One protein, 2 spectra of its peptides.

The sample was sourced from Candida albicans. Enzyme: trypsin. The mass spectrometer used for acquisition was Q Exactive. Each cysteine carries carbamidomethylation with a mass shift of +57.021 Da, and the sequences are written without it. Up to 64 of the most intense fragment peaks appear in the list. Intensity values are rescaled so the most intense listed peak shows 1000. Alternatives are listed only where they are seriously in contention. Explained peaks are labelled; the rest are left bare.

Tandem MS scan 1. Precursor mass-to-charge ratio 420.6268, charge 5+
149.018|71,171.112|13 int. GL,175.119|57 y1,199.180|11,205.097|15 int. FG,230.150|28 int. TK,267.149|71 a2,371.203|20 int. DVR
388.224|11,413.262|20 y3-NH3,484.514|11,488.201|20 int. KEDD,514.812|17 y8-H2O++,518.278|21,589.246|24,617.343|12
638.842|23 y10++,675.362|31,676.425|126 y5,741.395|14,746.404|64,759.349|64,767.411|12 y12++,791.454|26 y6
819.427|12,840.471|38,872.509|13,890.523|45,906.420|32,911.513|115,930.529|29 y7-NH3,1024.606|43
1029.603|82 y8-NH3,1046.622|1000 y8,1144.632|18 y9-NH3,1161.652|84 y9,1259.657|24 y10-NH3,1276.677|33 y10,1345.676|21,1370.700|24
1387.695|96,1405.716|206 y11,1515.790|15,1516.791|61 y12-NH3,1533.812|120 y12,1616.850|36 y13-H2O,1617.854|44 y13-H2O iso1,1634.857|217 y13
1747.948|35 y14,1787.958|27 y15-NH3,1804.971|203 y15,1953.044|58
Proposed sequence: FFGLTKEDDVRDFVVRR
ID confidence: almost certain, 99%
Could also be: n/a

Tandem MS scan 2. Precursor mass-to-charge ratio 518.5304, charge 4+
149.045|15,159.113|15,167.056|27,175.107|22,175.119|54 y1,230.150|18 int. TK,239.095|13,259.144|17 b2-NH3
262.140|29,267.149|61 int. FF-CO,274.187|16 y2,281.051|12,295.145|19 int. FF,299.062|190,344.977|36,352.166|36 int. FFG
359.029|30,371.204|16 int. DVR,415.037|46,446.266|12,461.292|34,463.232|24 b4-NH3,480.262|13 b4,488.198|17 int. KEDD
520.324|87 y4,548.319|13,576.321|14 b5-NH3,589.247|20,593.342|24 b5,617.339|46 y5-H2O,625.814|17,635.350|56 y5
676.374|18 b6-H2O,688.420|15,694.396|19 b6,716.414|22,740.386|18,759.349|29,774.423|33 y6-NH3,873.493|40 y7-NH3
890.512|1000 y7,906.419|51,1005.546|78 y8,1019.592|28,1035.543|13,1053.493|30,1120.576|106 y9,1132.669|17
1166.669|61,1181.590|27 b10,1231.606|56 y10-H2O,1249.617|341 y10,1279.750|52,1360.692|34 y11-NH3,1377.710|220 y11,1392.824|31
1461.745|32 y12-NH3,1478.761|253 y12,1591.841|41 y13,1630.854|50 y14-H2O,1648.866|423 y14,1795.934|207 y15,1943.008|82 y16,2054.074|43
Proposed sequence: KFFGLTKEDDVRDFVVR
ID confidence: almost certain, 99%
Could also be: n/a

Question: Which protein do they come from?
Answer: Small ribosomal subunit protein eS6 (RPS6A, A0A1D8PL99).

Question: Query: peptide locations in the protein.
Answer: KFFGLTKEDDVRDFVVR (143-159), FFGLTKEDDVRDFVVRR (144-160).

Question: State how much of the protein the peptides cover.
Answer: 18 of the 236 residues, or 8%.